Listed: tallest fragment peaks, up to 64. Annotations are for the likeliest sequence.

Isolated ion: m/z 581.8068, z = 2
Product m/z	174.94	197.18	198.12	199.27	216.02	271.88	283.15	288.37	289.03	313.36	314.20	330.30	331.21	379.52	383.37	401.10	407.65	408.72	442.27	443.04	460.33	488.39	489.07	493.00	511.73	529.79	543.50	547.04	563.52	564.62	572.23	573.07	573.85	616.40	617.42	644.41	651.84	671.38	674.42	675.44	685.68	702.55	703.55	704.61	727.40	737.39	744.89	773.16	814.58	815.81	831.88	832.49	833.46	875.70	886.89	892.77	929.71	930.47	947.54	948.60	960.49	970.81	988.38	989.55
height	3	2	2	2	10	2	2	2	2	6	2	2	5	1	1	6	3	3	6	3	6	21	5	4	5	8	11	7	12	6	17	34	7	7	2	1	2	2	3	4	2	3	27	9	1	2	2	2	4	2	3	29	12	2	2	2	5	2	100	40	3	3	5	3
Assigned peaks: 199.27 -> b2-NH3+, 216.02 -> b2+, 313.36 -> b3-H2O+, 331.21 -> b3+, 442.27 -> b4-H2O+, 460.33 -> b4+, 488.39 -> y4+, 573.07 -> precursor-H2O++, 616.40 -> y5+, 617.42 -> y5+ isotope, 675.44 -> b6+, 703.55 -> y6+, 704.61 -> y6+ isotope, 814.58 -> y7-H2O+, 832.49 -> y7+, 833.46 -> y7+ isotope, 947.54 -> y8+, 948.60 -> y8+ isotope, 960.49 -> a9+, 988.38 -> b9+, 989.55 -> b9+ isotope
Proposed peptide: SKDESQSLLR (prob. 99%)
Mods: none
Matched intensity: 68%
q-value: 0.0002
Protein: Zinc finger transcription factor Trps1 (TRPS1, Q9UHF7)
Location: 878-887
Taxon: Homo sapiens

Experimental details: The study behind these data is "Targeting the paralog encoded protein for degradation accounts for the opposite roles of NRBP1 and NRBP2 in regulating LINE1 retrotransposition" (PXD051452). The origin of the sample is Homo sapiens. Sample conditions: strain: MCF-7; material: cells; extract: immunoprecipitate, in-gel trypsin digest. The digestion used trypsin. Fragment tolerance: 0.5 m/z.